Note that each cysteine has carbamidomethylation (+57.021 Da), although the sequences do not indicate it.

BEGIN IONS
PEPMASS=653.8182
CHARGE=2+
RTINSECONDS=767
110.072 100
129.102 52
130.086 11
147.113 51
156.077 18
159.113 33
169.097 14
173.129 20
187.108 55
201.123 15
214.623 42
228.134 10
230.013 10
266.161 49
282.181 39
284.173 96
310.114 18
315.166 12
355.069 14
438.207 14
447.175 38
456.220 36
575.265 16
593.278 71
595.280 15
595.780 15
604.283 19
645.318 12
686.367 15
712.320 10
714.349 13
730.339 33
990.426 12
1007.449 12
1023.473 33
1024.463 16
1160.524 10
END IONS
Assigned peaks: 110.072: immonium H, 284.173: y2, 593.278: y5, 187.108: b2, 129.102: y1-H2O, 147.113: y1, 266.161: y2-H2O, 282.181: b3-H2O, 447.175: int(HHGD), 456.220: y4, 730.339: y6, 1023.473: b9, 159.113: a2, 173.129: int(SL-CO), 604.283: y10++, 310.114: int(HGD), 575.265: y5-H2O, 201.123: int(SL), 595.780: y10-H2O++ M+1, 686.367: a6, 595.280: y10-H2O++, 438.207: y4-H2O, 169.097: b2-H2O, 714.349: b6, 1007.449: y8, 315.166: int(SLN), 990.426: y8-NH3, 130.086: y1-NH3, 1160.524: b10, 712.320: y6-H2O, 228.134: int(LN)
Possible peptides: {"VSLNYHHGDHK": 0.99}
Formula: C57H83N19O17
Calculated monoisotopic mass: 1305.6214 Da
Precursor mass error: +0.3 ppm
Bond coverage: 8 of 10
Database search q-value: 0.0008
Species: Dreissena polymorpha

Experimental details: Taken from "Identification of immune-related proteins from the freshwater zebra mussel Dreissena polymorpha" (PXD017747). Species of origin: Dreissena polymorpha. Digestion enzyme: trypsin. Instrument: Q Exactive HF.